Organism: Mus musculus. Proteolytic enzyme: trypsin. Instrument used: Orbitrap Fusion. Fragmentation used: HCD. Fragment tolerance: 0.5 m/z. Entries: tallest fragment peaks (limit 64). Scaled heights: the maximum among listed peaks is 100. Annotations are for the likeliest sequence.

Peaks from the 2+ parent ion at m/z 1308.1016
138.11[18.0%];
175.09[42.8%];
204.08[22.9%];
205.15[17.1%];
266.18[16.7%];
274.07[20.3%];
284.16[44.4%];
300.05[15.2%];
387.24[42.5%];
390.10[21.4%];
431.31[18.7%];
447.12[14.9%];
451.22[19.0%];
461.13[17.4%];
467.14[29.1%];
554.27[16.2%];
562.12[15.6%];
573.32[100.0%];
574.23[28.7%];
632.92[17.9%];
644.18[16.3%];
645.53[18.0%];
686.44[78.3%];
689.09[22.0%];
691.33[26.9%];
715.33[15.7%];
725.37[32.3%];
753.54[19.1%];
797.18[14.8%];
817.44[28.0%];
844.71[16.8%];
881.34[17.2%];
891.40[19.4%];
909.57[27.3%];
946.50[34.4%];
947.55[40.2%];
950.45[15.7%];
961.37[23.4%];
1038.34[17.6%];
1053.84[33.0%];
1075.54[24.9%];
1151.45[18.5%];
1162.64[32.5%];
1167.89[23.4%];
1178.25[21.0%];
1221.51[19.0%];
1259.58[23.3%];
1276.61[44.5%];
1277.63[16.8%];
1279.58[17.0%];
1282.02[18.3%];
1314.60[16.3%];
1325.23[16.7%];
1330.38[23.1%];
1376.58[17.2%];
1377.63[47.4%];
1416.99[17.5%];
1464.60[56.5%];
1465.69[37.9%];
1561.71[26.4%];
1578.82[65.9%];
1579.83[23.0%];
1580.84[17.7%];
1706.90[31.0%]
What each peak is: 175.09 y1 +R | 387.24 y3 +IV | 573.32 y5 +GE | 686.44 y6 +L | 817.44 y7 +M | 946.50 y8 +E | 1075.54 y9 +E | 1162.64 y10 +S | 1276.61 y11 +N | 1377.63 y12 +T | 1464.60 y13 +S | 1578.82 y14 +N | 1706.90 y15 +Q | 1151.45 b10 | 1259.58 y11-NH3 | 1561.71 y14-NH3 | 284.16 b3-H2O | 431.31 b4-H2O | 562.12 b5-H2O | 691.33 b6-H2O | 891.40 b8-H2O | 1221.51 b11-NH3 | 881.34 a8 | 274.07 y2 or a3 | 574.23 y5 isotope | 1277.63 y11 isotope | 1465.69 y13 isotope | 1579.83 y14 isotope
Rank 1: LTSFMEEAQNSTNSEEMLGEIVR
Confidence: 0.99
Other possibilities: none close
Calculated monoisotopic mass: 2614.1891 Da
Mass error: -0.2 ppm
Intensity explained: 58%
Cleavages seen: 13 of 22
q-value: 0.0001
Protein's organism: Mus musculus